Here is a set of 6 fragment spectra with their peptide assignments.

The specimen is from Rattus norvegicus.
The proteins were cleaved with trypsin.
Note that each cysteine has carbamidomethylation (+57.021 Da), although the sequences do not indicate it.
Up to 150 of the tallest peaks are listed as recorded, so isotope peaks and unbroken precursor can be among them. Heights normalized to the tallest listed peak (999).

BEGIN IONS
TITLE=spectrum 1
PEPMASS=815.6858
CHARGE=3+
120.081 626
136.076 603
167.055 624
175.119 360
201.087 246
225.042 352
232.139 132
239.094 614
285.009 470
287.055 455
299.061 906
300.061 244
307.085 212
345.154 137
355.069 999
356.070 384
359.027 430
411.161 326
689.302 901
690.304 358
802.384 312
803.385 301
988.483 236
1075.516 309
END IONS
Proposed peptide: EAVQDSCGCYTVSSVLPGCAER
How sure: strong, 90%
Other possibilities: none found
Backbone bonds with an ion: 6 of 21
Assignments: imm. Y = 136.076; y1+ = 175.119; b2+ = 201.087; y6++ = 345.154; y6+ = 689.302; y6+ iso1 = 690.304; y7+ = 802.384; y7+ iso1 = 803.385; y9+ = 988.483; y10+ = 1075.516

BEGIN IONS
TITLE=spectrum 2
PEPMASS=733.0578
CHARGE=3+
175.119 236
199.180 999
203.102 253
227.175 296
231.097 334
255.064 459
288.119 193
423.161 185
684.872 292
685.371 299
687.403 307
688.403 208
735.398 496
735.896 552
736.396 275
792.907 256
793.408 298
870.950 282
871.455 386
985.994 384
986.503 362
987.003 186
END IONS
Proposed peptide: LITEGVDTPEGLAVDWIGRR
How sure: strong, 90%
Other possibilities: none found
Backbone bonds with an ion: 7 of 19
Assignments: y1+ = 175.119; a2+ = 199.180; TE-CO internal = 203.102; b2+ = 227.175; TE internal = 231.097; TEG internal = 288.119; y12++ = 684.872; y12++ iso1 = 685.371; y5+ = 687.403; y5+ iso1 = 688.403; y13++ = 735.398; y13++ iso1 = 735.896; y13++ iso2 = 736.396; y14++ = 792.907; y14++ iso1 = 793.408; y16++ = 870.950; y16++ iso1 = 871.455; y18++ = 985.994; y18++ iso1 = 986.503; y18++ iso2 = 987.003

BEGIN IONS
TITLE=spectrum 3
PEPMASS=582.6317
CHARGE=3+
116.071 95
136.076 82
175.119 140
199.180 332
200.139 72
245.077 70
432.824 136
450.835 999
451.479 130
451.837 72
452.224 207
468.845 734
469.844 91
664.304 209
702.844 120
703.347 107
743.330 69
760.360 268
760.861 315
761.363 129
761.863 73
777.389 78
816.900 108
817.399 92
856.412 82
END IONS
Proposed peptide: LLDELNRDIPDNYR
How sure: very strong, 99%
Other possibilities: none found
Backbone bonds with an ion: 7 of 13
Assignments: imm. Y = 136.076; y1+ = 175.119; a2+ = 199.180; y3+ = 452.224; y5+ = 664.304; y11++ = 702.844; y11++ iso1 = 703.347; y12++ = 760.360; y12++ iso1 = 760.861; y12++ iso2 = 761.363; y12++ iso3 = 761.863; y6+ = 777.389; y13++ = 816.900; y13++ iso1 = 817.399

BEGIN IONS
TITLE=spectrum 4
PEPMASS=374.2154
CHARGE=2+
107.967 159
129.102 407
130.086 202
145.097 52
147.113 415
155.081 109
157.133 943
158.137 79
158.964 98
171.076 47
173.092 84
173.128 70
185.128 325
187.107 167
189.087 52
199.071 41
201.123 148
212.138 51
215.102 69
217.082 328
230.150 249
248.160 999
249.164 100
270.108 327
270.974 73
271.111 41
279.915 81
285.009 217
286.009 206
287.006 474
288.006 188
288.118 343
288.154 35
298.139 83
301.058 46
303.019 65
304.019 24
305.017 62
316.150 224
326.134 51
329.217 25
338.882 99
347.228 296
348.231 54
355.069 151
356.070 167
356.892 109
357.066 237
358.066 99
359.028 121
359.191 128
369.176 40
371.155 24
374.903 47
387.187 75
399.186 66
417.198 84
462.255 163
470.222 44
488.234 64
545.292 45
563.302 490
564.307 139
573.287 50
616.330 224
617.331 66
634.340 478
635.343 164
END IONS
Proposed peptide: LATDVTK
How sure: very strong, 99%
Other possibilities: none found
Backbone bonds with an ion: 6 of 6
Assignments: y1-H2O+ = 129.102; y1-NH3+ = 130.086; AT-CO internal = 145.097; y1+ = 147.113; AT-H2O internal = 155.081; a2+ = 157.133; a2+ iso1 = 158.137; AT internal = 173.092; VT-CO internal = 173.128; b2+ = 185.128; DV-CO internal = 187.107; TD-CO internal = 189.087; TD-H2O internal = 199.071; VT internal = 201.123; DV internal = 215.102; TD internal = 217.082; y2-H2O+ = 230.150; y2+ = 248.160; y2+ iso1 = 249.164; ATD-H2O internal = 270.108; ATD-H2O internal iso1 = 271.111; ATD internal = 288.118; TDV-H2O internal = 298.139; TDV internal = 316.150; y3-H2O+ = 329.217; y3+ = 347.228; y3+ iso1 = 348.231; ATDV internal = 387.187; TDVT internal = 417.198; y4+ = 462.255; y5-H2O+ = 545.292; y5+ = 563.302; y5+ iso1 = 564.307; y6-H2O+ = 616.330; y6-H2O+ iso1 = 617.331; y6+ = 634.340; y6+ iso1 = 635.343

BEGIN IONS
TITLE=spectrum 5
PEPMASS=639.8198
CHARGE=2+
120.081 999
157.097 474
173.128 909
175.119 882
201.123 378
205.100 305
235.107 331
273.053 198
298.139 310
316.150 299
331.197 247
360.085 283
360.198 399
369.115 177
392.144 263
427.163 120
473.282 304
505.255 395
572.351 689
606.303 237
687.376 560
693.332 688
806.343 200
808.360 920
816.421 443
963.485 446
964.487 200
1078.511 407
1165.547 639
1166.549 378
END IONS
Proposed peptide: ISDFEDVIGQR
How sure: very strong, 99%
Other possibilities: none found
Backbone bonds with an ion: 9 of 10
Assignments: imm. F = 120.081; a2+ = 173.128; y1+ = 175.119; b2+ = 201.123; b3-H2O+ = 298.139; b3+ = 316.150; y3+ = 360.198; DFE internal = 392.144; y4+ = 473.282; y5+ = 572.351; y6+ = 687.376; y7+ = 816.421; y8+ = 963.485; y8+ iso1 = 964.487; y9+ = 1078.511; y10+ = 1165.547; y10+ iso1 = 1166.549

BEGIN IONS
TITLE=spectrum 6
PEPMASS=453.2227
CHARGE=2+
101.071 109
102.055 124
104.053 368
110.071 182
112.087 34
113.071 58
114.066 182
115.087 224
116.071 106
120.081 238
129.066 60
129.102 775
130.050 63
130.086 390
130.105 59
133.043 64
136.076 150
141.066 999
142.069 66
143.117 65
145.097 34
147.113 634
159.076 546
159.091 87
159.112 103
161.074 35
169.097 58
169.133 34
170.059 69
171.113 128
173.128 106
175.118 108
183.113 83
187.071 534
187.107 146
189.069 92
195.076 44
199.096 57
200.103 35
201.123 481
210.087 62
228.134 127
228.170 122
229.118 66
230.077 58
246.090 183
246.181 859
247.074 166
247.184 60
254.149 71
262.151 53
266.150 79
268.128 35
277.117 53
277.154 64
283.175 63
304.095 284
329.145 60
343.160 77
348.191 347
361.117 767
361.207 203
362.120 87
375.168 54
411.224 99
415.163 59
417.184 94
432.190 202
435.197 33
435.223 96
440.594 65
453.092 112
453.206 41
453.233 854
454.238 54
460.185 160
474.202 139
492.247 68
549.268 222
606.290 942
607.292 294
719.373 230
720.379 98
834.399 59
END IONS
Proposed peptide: ADLGGMDVK
How sure: very strong, 99%
Other possibilities: none found
Backbone bonds with an ion: 8 of 8
Assignments: imm. M = 104.053; y1-H2O+ = 129.102; y1-NH3+ = 130.086; y1-H2O+ iso1 = 130.105; y1+ = 147.113; a2+ = 159.076; b2+ = 187.071; LGG internal = 228.134; y2-H2O+ = 228.170; GGM internal = 246.090; y2+ = 246.181; y2+ iso1 = 247.184; GMD internal = 304.095; DLGG internal = 343.160; GGMD internal = 361.117; y3+ = 361.207; GGMD internal iso1 = 362.120; y4+ = 492.247; y5+ = 549.268; y6+ = 606.290; y6+ iso1 = 607.292; y7+ = 719.373; y7+ iso1 = 720.379; y8+ = 834.399